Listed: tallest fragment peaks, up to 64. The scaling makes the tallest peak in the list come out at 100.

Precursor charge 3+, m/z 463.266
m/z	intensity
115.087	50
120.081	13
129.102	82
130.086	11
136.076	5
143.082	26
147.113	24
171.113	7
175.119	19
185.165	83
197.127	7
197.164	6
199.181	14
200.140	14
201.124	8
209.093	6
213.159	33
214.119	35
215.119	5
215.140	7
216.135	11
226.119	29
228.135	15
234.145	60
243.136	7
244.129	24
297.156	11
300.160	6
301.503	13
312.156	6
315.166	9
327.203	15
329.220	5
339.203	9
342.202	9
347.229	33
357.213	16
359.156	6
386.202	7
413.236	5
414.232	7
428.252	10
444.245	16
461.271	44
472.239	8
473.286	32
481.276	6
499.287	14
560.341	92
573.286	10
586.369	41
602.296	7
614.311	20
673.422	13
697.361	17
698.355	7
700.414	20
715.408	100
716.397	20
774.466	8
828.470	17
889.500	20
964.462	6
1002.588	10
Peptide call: AADKIDTIVNLSK
Assignment confidence: 0.99
Modifications: none
Elemental formula: C60H106N16O21
Calculated mass: 1386.7718 Da
Share of listed intensity explained: 49%
Source protein: Glycine--tRNA ligase (glyQS, A0ABY6I847)
Location: 2-14
Taxon: Streptomyces peucetius
Measured neutral mass: 1386.776 Da
Annotated peaks:
115.087	50	a2
120.081	13	none
129.102	82	y1-18
130.086	11	y1-17
136.076	5	none
143.082	26	b2
147.113	24	y1
171.113	7	none
175.119	19	none
185.165	83	none
197.127	7	none
197.164	6	none
199.181	14	none
200.140	14	none
201.124	8	none
209.093	6	none
213.159	33	none
214.119	35	none
215.119	5	none
215.140	7	none
216.135	11	y2-18
226.119	29	none
228.135	15	none
234.145	60	y2
243.136	7	none
244.129	24	none
297.156	11	none
300.160	6	none
301.503	13	none
312.156	6	none
315.166	9	internal ADK
327.203	15	internal IVN
329.220	5	y3-18
339.203	9	none
342.202	9	none
347.229	33	y3
357.213	16	internal DKI
359.156	6	none
386.202	7	b4
413.236	5	none
414.232	7	internal VNLS
428.252	10	internal ADKI
444.245	16	y4-17
461.271	44	y4
472.239	8	internal DKID
473.286	32	none
481.276	6	b5-18
499.287	14	b5
560.341	92	y5
573.286	10	none
586.369	41	none
602.296	7	none
614.311	20	b6
673.422	13	y6
697.361	17	b7-18
698.355	7	none
700.414	20	none
715.408	100	none
716.397	20	none
774.466	8	y7
828.470	17	none
889.500	20	y8
964.462	6	none
1002.588	10	y9

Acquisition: The specimen is from Streptomyces peucetius subsp. caesius. Protease used: trypsin. These are HCD spectra acquired on Q Exactive HF.